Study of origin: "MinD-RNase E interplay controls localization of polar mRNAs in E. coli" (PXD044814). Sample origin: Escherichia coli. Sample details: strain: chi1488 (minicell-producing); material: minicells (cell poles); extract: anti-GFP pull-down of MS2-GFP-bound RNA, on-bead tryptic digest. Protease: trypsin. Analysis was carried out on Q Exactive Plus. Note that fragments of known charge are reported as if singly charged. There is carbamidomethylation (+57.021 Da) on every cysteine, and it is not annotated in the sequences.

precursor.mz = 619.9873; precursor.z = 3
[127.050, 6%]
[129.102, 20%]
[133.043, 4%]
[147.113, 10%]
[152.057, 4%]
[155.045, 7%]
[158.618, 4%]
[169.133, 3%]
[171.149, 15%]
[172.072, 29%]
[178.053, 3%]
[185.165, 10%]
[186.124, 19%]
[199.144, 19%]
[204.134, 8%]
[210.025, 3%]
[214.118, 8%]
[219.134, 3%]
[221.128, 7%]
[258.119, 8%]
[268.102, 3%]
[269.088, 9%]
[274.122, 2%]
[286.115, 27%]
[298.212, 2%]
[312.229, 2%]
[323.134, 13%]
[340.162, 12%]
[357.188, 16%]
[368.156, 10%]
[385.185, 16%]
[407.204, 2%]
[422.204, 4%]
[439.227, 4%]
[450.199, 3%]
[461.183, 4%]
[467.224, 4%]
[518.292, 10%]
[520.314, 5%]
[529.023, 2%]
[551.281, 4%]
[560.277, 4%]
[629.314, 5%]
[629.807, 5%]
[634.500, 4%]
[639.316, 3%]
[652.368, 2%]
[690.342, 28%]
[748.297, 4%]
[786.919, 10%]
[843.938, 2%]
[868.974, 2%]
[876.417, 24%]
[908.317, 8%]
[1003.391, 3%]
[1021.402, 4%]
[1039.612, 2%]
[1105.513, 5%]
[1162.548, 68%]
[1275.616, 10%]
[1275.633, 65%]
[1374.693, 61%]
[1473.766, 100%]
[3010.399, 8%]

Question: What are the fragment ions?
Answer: [(129.102, "y1-H2O"), (147.113, "y1"), (155.045, "b2-NH3"), (171.149, "int(VV-CO)"), (172.072, "b2"), (186.124, "y2-H2O"), (199.144, "int(VV)"), (204.134, "y2"), (214.118, "int(NV)"), (258.119, "a3"), (268.102, "b3-H2O"), (269.088, "b3-NH3"), (286.115, "b3"), (298.212, "int(VVV)"), (312.229, "int(VVL)"), (357.188, "a4"), (368.156, "b4-NH3"), (385.185, "b4"), (467.224, "b5-NH3"), (518.292, "y5"), (629.314, "y12-H2O^2"), (629.807, "y12-NH3^2"), (690.342, "y7"), (786.919, "y15^2"), (843.938, "y16^2"), (876.417, "y8"), (1162.548, "y11"), (1275.633, "y12"), (1374.693, "y13"), (1473.766, "y14")]

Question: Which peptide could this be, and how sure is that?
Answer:
1. GNNVVVLGTQWGDEGKGK	99%